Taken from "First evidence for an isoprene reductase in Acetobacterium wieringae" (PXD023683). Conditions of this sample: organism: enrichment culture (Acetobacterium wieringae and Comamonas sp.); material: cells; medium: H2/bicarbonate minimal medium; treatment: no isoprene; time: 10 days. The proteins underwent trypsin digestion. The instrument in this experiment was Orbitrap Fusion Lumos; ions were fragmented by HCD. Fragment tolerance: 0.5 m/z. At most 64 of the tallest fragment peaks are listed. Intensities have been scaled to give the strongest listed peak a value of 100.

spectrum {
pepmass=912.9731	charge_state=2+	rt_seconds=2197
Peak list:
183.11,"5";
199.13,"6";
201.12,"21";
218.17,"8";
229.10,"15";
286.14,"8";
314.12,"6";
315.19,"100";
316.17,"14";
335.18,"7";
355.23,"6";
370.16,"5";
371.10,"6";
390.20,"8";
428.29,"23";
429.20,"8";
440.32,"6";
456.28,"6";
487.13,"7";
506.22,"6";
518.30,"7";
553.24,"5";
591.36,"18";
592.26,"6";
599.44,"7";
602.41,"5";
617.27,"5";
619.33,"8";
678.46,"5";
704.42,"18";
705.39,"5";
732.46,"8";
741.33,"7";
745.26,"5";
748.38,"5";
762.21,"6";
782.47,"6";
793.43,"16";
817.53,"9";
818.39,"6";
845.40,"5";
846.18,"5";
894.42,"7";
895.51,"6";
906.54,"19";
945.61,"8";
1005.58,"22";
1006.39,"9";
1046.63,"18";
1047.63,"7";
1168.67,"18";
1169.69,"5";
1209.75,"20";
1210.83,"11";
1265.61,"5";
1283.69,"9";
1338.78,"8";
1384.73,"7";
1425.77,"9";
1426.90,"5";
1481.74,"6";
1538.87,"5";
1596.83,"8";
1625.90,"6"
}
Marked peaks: a2 or y2-NH3 201.12, y2 218.17, b2 229.10, b3 286.14, y3 315.19, y4 428.29, y4 13C 429.20, b5 487.13, y5 591.36, y5 13C 592.26, y6 704.42, y6 13C 705.39, b7-NH3 762.21, y7 817.53, y8 945.61, y9 1046.63, y9 13C 1047.63, y10 1209.75, y10 13C 1210.83, y11 1338.78, y12 1425.77, y12 13C 1426.90, y14 1596.83
Top candidate: VEGNSEYTQLLYIPAK [0.99]
Elemental formula: C83H129N19O27; Precursor mass error: +0.6 ppm; Intensity explained: 53%; Residues the ladder does not order: V1-E2, A15-K16